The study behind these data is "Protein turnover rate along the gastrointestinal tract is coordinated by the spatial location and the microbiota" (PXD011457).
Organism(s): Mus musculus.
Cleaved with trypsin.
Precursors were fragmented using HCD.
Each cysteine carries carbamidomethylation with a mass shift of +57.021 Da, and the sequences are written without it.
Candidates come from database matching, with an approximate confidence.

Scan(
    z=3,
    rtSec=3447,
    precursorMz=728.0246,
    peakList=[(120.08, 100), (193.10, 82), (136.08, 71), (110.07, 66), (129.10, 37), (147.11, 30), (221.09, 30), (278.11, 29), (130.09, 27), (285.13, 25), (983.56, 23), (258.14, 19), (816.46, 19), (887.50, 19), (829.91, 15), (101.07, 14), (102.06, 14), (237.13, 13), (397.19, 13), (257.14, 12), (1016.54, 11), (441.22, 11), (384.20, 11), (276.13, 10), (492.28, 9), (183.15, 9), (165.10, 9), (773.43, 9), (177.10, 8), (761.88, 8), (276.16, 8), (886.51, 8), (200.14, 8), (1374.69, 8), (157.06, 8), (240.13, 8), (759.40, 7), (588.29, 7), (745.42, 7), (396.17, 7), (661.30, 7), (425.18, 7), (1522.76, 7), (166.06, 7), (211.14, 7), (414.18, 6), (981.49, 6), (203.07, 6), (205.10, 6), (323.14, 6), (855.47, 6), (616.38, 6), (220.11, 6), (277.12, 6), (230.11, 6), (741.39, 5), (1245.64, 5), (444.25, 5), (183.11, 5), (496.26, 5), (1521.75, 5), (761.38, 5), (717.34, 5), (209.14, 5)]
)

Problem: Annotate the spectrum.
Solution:
- 147.11: y1 +K
- 276.16: y2 +E
- 616.38: y5 +RAI
- 745.42: y6 +E
- 816.46: y7 +A
- 887.50: y8 +A
- 444.25: y8(2+)
- 1016.54: y9 +E
- 1245.64: y11 +TQ
- 1374.69: y12 +E
- 1521.75: y13 +F
- 761.38: y13(2+)
- 829.91: y14(2+) +H
- 981.49: y17(2+) +GFV
- 221.09: b2 +GY
- 278.11: b3 +G
- 425.18: b4 +F
- 661.30: b6 +VH
- 129.10: y1-H2O
- 130.09: y1-NH3
- 258.14: y2-H2O
- 193.10: a2
- 397.19: a4
- 177.10: int GF-CO
- 205.10: int GF
- 209.14: int VH-CO
- 230.11: int TQ
- 237.13: int VH
- 257.14: int HF-CO
- 277.12: int FE
- 285.13: int HF
- 384.20: int FVH
- 396.17: int HFE-H2O
- 414.18: int HFE
- 441.22: int GFVH
- 101.07: Q immonium
- 102.06: E immonium
- 110.07: H immonium
- 120.08: F immonium
- 136.08: Y immonium
- 761.88: y13(2+) iso1
- 1522.76: y13 iso1

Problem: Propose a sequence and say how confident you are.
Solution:
* GYGFVHFETQEAAERAIEK [very strong]

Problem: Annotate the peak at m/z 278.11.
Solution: The annotation at m/z 278.11 is b3, which stands for the first 3 residues (GYG), charge 1+.